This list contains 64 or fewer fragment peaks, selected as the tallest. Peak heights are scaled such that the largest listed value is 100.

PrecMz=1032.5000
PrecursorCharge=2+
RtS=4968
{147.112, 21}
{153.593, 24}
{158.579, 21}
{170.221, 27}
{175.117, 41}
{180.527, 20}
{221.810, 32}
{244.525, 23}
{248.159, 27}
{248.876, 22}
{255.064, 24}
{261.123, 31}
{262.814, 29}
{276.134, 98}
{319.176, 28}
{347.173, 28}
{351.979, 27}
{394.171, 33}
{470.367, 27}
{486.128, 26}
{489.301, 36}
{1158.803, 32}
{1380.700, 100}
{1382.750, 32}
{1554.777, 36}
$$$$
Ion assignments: 147.112: y1 | 248.159: y2 | 261.123: internal PY | 276.134: b3 | 319.176: a4 | 347.173: b4 | 489.301: y5 | 1380.700: y13 | 1554.777: y15
Matches:
- AGFAYSSPYFEQGGIAGITK (90%)
Explained intensity: 48%; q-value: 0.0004; From protein: Solute-binding protein family 3/N-terminal domain-containing protein (NITMOv2_3202, A0A0K2GF71); Observed mass: 2062.985 Da

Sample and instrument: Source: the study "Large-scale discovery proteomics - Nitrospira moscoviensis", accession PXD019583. Source organism: Nitrospira moscoviensis. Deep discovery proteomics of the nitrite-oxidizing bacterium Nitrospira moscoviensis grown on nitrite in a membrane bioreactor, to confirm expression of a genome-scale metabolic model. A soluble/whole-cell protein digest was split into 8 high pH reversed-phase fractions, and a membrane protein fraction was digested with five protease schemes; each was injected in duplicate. Experimental condition: run type: fraction series; strain: M-1; genome: NZ_CP011801.1; material: cells; medium: NOB mineral salts medium with nitrite; setting: membrane bioreactor, steady state; extract: soluble protein fraction, high pH reversed-phase fractionated; fraction: high pH fraction 6. The digest was prepared with trypsin. The instrument was Q Exactive.